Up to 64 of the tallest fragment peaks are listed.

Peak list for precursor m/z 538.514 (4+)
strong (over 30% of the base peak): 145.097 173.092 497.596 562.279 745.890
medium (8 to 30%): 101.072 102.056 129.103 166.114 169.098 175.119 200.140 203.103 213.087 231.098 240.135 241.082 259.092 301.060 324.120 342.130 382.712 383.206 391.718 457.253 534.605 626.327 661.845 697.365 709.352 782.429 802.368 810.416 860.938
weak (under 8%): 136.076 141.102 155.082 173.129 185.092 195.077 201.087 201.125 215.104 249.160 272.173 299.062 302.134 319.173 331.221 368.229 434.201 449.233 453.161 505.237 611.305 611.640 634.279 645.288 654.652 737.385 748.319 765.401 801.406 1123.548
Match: TAEETEPAAKPEDQPPERR (almost certain, 99%)
Share of listed intensity explained: 80%
Bonds covered: 13 of 18
Order not fixed by the main ion series: T1-A2, P11-E12, Q14-E17
Interpreted peaks:
- 101.072: Q immonium
- 102.056: E immonium
- 141.102: internal PA-CO
- 145.097: a2
- 155.082: b2-H2O
- 166.114: y2++
- 169.098: internal PA
- 173.092: b2
- 175.119: y1
- 200.140: internal AK
- 201.087: internal AE
- 203.103: internal ET-CO
- 213.087: internal ET-H2O
- 231.098: internal ET
- 240.135: internal PAA
- 241.082: internal EE-H2O
- 259.092: internal EE
- 302.134: b3
- 319.173: y5-NH3++
- 324.120: internal PED-H2O
- 331.221: y2
- 342.130: internal PED
- 368.229: internal PAAK
- 382.712: y6-H2O++
- 383.206: y6-NH3++
- 391.718: y6++
- 449.233: y7++
- 497.596: y13+++
- 505.237: y8-NH3++
- 562.279: y9++
- 626.327: y10++
- 661.845: y11++
- 697.365: y12++
- 745.890: y13++
- 765.401: y6-NH3
- 782.429: y6
- 801.406: y14-H2O++
- 810.416: y14++
- 860.938: y15++
- 1123.548: y9

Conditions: The sample is from Drosophila melanogaster. Cleavage enzyme: trypsin. The peptide ions were fragmented by HCD; the mass spectrometer was Q Exactive.